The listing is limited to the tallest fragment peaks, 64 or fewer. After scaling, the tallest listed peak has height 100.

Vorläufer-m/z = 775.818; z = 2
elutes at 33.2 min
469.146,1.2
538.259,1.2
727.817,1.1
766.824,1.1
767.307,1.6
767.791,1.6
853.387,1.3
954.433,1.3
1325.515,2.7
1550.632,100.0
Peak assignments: 1550.63 -> precursor, 1325.52 -> y9, 767.31 -> precursor-NH3^2, 853.39 -> y6, 954.43 -> y7, 538.26 -> y4, 469.15 -> b3
Candidates, best first:
1. PQY(+79.97)QTWEEFSR, probability 90%
PTMs: phosphorylation on Y3
Elemental formula: C67H92N17O24P
Calculated monoisotopic mass: 1549.6239 Da
Explained intensity: 97%
Source protein: Signal recognition particle 9 kDa protein (SRP9, P49458)
Position in protein: 2-12
Organism: Homo sapiens
Neutral mass: 1549.621 Da
Order not shown by the fragments: P1-Q2, W6-E7, E8-R11

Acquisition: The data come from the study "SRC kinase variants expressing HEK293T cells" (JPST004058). Taxonomy: Homo sapiens. Sample conditions: strain: HEK293T; material: cell lysate; extract: TiO2 phosphopeptide enrichment. The digest was prepared with trypsin.